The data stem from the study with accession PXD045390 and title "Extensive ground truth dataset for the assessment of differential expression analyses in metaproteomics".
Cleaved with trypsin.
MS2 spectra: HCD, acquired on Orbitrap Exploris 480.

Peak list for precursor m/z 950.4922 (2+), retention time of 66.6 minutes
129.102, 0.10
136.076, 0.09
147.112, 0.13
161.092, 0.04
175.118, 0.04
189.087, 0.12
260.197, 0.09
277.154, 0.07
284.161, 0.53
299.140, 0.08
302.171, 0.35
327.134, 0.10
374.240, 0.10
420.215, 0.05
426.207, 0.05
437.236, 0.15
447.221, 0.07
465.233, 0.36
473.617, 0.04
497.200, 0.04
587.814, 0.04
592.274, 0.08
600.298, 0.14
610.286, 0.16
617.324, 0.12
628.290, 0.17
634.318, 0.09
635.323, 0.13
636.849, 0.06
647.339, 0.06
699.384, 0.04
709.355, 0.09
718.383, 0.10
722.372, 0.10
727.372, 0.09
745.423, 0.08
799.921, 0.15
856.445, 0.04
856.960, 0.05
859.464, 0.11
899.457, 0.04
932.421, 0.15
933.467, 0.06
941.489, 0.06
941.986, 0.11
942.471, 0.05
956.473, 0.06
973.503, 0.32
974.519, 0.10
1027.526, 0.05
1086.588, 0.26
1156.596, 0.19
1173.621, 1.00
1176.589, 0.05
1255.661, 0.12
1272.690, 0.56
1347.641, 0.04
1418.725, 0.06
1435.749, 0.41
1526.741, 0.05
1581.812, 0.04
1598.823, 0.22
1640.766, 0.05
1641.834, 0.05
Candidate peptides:
1. STIYYVSLNNKNENLK | 0.99
Mods: none; Theoretical neutral mass: 1898.9738 Da; Mass error: -2.1 ppm; Explained intensity: 84%; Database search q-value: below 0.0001; Neutral mass: 1898.970 Da; Residues whose order the peaks leave open: S1-T2, N12-E13
Peak identities:
| m/z | ion |
|---|---|
| 1173.621 | y10 |
| 1272.690 | y11 |
| 284.161 | b3-H2O |
| 1435.749 | y12 |
| 465.233 | b4 |
| 302.171 | b3 |
| 973.503 | y8 |
| 1086.588 | y9 |
| 1598.823 | y13 |
| 1156.596 | y10-NH3 |
| 628.290 | b5 |
| 610.286 | b5-H2O |
| 799.921 | y13 2+ |
| 437.236 | a4 |
| 600.298 | y5-NH3 |
| 147.112 | y1 |
| 189.087 | b2 |
| 1255.661 | y11-NH3 |
| 617.324 | y5 |
| 941.986 | p-NH3 2+ |
| 859.464 | y7 |
| 718.383 | y12 2+ |
| 129.102 | y1-H2O |
| 374.240 | y3 |
| 327.134 | internal YY |
| 136.076 | imm. Y |
| 727.372 | b6 |
| 260.197 | y2 |
| 709.355 | b6-H2O |
| 745.423 | y6 |
| 299.140 | internal YY-CO |
| 277.154 | internal IY |
| 447.221 | b4-H2O |
| 956.473 | y8-NH3 |
| 1418.725 | y12-NH3 |
| 636.849 | y11 2+ |
| 941.489 | p-H2O 2+ |
| 1640.766 | b14 |
| 1526.741 | b13 |
| 1581.812 | y13-NH3 |
| 161.092 | a2 |
| 856.445 | y14 2+ |